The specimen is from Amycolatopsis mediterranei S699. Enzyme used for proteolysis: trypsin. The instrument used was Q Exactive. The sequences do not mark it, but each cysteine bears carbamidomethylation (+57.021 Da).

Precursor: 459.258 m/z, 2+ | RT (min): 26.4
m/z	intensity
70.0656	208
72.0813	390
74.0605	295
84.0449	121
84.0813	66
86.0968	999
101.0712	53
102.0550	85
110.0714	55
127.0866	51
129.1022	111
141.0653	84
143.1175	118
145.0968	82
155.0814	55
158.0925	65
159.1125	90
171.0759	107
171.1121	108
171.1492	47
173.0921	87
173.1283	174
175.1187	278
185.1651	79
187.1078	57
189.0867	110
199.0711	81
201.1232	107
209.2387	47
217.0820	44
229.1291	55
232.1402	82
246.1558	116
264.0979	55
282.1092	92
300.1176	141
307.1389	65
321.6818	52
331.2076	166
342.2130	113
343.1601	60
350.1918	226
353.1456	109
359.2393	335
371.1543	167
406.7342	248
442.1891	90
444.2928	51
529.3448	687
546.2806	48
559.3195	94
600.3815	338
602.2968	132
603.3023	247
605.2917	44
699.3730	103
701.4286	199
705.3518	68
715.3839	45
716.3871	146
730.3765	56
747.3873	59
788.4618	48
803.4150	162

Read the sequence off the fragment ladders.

The uncharged mass of the precursor at m/z 459.258 (2+) is 916.501 Da.

Reading from the C-terminal end, the y series starts at water plus a proton (19.018):
y1 175.1187: +156.1009 = R
y2 246.1558: +71.0371 = A
y3 359.2393: +113.0835 = L/I
y5 529.3448: +170.1055 = possibly A + V, or G + L/I
y6 600.3815: +71.0367 = A
y7 701.4286: +101.0471 = T
y8 788.4618: +87.0332 = S
From the final y ion to the whole peptide (MH+): 129.05 = E

That gives ESTA{170.1055}LAR; these steps do not settle the rest. Each L may be isoleucine.

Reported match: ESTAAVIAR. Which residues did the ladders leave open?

AV weighs 170.106, for the gap of 170.1055.
The peptide's calculated mass is 916.498 Da.

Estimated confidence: confident
Explained peaks:
imm(V)	72.08
imm(T)	74.06
imm(E-H2O)	84.04
imm(L/I)	86.10
a1+	102.06
int(AV-CO)	143.12
int(TA-CO)	145.10
int(TA-H2O)	155.08
y1-NH3+	158.09
int(AV)	171.11
int(TA)	173.09
y1+	175.12
a2+	189.09
b2-H2O+	199.07
b2+	217.08
y2-NH3+	229.13
y2+	246.16
b3-H2O+	300.12
y3-NH3+	342.21
y3+	359.24
b4-H2O+	371.15
b5-H2O+	442.19
y5+	529.34
y6+	600.38
y7+	701.43
y8+	788.46